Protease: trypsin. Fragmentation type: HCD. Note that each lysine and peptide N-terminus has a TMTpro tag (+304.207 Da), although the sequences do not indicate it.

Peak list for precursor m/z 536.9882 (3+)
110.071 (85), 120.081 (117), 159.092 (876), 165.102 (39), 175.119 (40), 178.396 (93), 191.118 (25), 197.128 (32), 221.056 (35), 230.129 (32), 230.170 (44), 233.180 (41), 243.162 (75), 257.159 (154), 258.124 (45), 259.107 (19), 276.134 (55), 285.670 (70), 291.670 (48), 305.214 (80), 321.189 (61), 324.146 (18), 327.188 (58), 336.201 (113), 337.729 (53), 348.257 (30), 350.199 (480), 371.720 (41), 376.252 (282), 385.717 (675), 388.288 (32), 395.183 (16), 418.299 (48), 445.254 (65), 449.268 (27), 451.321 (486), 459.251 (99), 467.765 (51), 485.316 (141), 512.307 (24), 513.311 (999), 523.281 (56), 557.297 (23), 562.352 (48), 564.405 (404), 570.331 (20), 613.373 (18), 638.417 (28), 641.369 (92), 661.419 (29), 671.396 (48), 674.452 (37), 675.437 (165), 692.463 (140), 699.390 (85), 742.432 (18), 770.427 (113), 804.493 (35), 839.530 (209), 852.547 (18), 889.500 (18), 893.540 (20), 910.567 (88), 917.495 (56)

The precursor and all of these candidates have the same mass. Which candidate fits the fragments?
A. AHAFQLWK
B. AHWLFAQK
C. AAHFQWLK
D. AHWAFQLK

Answer: D
Count of matched b and y ions: 4 for A, 7 for B, 5 for C and 15 for D.

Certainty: high, 99%
Identified fragments: [(110.071, "Imm-H"), (120.081, "Imm-F"), (159.092, "Imm-W"), (230.129, "internal WA-CO"), (257.159, "b2++"), (258.124, "internal WA"), (276.134, "internal FQ"), (305.214, "whole tag"), (324.146, "internal HW"), (348.257, "a1"), (350.199, "b3++"), (376.252, "b1"), (385.717, "b4++"), (395.183, "internal HWA"), (451.321, "y1"), (459.251, "b5++"), (485.316, "a2"), (513.311, "b2"), (523.281, "b6++"), (564.405, "y2"), (671.396, "a3"), (674.452, "y3-H2O"), (675.437, "y3-NH3"), (692.463, "y3"), (699.390, "b3"), (742.432, "a4"), (770.427, "b4"), (839.530, "y4"), (889.500, "a5"), (893.540, "y5-NH3"), (910.567, "y5"), (917.495, "b5")]